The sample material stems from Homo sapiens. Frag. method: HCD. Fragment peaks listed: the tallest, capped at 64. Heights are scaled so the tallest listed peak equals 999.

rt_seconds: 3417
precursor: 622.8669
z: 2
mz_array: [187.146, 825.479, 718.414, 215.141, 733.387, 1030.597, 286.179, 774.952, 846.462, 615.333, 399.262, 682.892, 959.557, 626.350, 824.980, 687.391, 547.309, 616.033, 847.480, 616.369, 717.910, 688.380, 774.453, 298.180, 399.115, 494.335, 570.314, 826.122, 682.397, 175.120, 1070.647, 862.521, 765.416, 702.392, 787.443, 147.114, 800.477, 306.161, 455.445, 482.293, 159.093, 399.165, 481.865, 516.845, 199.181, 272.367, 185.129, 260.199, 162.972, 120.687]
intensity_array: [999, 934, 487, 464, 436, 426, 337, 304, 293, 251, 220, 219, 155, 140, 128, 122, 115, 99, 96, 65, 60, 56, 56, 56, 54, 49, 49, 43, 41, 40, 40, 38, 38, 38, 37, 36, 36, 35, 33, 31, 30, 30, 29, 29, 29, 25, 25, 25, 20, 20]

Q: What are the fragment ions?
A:
y1 175.12
y2 306.16
y4 547.31
y5 733.39
y6 846.46
y7 959.56
y8 1030.60
b2 215.14
b3 286.18
b4 399.26
b5-H2O 494.34
a2 187.15
LA internal 185.13
Imm-W 159.09

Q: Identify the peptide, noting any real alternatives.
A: {"TLALIWQLMR": "99%"}

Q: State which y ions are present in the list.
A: y1, y2, y4, y5, y6, y7 and y8.